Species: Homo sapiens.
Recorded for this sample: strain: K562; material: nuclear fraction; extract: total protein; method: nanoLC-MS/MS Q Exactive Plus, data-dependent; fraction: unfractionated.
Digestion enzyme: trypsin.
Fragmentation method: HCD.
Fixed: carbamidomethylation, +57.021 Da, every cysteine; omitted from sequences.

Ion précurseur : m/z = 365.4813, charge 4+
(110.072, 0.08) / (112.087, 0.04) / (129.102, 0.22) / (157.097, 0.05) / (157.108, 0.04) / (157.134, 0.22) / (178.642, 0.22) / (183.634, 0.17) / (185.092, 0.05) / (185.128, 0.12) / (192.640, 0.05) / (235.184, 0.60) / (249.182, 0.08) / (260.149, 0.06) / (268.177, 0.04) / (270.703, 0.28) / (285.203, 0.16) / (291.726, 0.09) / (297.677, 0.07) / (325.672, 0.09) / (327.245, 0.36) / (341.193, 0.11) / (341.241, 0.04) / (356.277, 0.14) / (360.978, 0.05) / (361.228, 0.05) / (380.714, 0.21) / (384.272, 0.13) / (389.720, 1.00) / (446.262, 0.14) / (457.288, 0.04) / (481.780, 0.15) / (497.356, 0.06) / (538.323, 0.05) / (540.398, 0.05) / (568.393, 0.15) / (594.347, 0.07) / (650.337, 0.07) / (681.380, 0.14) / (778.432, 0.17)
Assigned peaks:
* 457.288 = y4
* 594.347 = y5
* 297.677 = y5^2
* 681.380 = y6
* 341.193 = y6^2
* 778.432 = y7
* 389.720 = y7^2
* 260.149 = y7^3
* 446.262 = y8^2
* 481.780 = y9^2
* 538.323 = y10^2
* 285.203 = b2
* 384.272 = b3
* 192.640 = b3^2
* 497.356 = b4
* 249.182 = b4^2
* 568.393 = b5
* 341.241 = b6^2
* 129.102 = y1-H2O
* 380.714 = y7-H2O^2
* 268.177 = b2-NH3
* 183.634 = b3-H2O^2
* 356.277 = a3
* 540.398 = a5
* 360.978 = prec-H2O^4
* 361.228 = prec-NH3^4
* 157.097 = internal-PS-CO
* 157.134 = internal-LA-CO
* 185.092 = internal-PS
* 185.128 = internal-LA
* 110.072 = immonium H
* 112.087 = immonium R-NH3
Proposed peptide: RKVLALPSHRGPK
How sure: 0.99
PTMs: none; Elemental formula: C65H115N23O15; Calculated monoisotopic mass: 1457.8943 Da; Precursor mass error: +1.2 ppm; Neutral mass: 1457.896 Da; Order not fixed by the main ion series: R1-K2, R10-K13